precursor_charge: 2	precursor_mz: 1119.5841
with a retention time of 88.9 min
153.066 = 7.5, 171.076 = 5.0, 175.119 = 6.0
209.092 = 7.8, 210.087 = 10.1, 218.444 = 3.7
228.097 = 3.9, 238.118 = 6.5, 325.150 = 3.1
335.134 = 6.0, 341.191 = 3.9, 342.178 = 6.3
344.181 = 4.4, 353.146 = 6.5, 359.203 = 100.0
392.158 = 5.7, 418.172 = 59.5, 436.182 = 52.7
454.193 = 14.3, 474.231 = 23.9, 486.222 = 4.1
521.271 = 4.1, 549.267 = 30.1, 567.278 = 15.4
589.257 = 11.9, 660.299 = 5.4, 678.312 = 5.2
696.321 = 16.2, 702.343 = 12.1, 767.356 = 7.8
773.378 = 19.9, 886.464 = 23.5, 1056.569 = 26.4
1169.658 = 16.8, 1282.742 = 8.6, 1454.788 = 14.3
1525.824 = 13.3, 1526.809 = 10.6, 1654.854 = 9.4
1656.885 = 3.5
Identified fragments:
y3 359.203
y10 1056.569
y4 474.231
y8 886.464
y7 773.378
y11 1169.658
b7-NH3 696.321
b6-NH3 567.278
b5-NH3 454.193
y14 1454.788
y15 1525.824
y6 702.343
y5 589.257
y16 1654.854
y12 1282.742
b8-NH3 767.356
b2-NH3 209.092
b4-NH3 353.146
y3-NH3 342.178
y1 175.119
internal-TLE 344.181
y3-H2O 341.191
Proposed peptides:
#1 QPGSTLEAGDILGILALDDPSR, probability 99%
Modifications: none
Formula: C96H160N26O35
Precursor mass error: -0.1 ppm
Backbone bonds with an ion: 13 of 21
Source protein: Acetyl-CoA carboxylase (CUT6, A0A9P8NP38)
Protein's organism: Aspergillus fumigatus
Measured neutral mass: 2237.154 Da
Order not shown by the fragments: Q1-L6, G9-D10, G13-I14, P20-S21

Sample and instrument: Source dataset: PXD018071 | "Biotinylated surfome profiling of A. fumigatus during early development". The sample was taken from Aspergillus fumigatus CEA10. The protein sample was treated with trypsin for digestion. Mass spectrometer: Q Exactive HF.